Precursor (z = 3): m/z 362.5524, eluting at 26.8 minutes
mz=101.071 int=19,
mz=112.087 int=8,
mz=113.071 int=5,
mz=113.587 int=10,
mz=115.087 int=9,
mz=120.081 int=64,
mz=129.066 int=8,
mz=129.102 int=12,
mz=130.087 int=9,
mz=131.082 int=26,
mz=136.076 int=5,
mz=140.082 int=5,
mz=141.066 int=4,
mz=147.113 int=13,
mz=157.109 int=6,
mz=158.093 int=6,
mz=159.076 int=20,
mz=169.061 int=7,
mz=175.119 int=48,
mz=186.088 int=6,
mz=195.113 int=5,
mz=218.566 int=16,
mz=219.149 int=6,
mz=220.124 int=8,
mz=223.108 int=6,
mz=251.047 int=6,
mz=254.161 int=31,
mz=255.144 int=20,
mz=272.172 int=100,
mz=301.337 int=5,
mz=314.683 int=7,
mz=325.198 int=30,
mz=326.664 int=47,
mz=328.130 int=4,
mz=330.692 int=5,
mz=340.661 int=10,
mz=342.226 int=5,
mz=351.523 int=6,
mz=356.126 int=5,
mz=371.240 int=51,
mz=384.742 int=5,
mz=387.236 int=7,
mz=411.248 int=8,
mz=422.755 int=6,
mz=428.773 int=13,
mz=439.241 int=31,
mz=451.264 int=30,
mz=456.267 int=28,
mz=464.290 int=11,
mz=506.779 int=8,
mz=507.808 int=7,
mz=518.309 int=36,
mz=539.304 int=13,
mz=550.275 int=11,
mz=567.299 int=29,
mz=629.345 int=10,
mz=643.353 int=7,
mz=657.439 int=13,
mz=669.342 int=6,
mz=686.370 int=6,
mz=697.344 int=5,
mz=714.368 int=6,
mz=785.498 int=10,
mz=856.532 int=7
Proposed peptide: ASAAQLRIQK
Match confidence: 90%
Modified residues: none | Calculated monoisotopic mass: 1084.6353 Da | Backbone bonds with an ion: 6 of 9 | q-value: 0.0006 | Species: Mus musculus | Precursor neutral mass: 1084.635 Da | Order not shown by the fragments: L6-Q9
Annotation:
a2 131.082
b2 159.076
immonium Q 101.071
y1 147.113
y7^2 428.773
y5 657.439
y1-H2O 129.102
y8^2 464.290
y6 785.498
y1-NH3 130.087
immonium R-NH3 112.087
y9^2 507.808
y7 856.532
y6-NH3^2 384.742
b2-H2O 141.066
Probably mixed in: RPANQFVPR [z=3] - y1 175.119, b2 254.161, y2 272.172, b3 325.198, y3 371.240, b4 439.241, y4 518.309, b5 567.299, b6 714.368

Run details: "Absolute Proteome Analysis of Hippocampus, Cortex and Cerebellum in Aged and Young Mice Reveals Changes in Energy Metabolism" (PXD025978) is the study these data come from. The sample is from Mus musculus. Conditions of this sample: strain: C57BL/10J; extract: SDS lysate, MED FASP LysC and trypsin digest. Digestion protease: trypsin. For these measurements the instrument was Q Exactive HF and fragmentation was done by HCD.